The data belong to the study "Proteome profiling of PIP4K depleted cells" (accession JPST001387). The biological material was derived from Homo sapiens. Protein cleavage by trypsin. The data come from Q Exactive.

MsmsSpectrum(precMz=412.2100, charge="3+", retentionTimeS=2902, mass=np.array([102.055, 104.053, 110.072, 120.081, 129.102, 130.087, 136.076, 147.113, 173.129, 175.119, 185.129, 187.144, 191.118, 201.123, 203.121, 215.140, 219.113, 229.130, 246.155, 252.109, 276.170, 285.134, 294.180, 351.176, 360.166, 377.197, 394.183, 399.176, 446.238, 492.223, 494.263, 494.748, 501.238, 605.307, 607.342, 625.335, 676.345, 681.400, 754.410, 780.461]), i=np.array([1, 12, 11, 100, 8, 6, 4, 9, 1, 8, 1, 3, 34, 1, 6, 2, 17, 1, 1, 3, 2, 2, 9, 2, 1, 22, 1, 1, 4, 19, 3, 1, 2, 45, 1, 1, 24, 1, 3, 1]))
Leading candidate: TLESQAVETEK
Assignment confidence: 0.98
Modified residues: none
Elemental formula: C51H87N13O22
Monoisotopic mass: 1233.6089 Da
Mass error: -0.6 ppm
Bonds covered: 5 of 10
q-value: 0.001
Organism: Homo sapiens
Peak labels:
605.307	y5
676.345	y6
377.197	y3
147.113	y1
129.102	y1-H2O
130.087	y1-NH3
187.144	a2
215.140	b2
360.166	y3-NH3
102.055	immonium E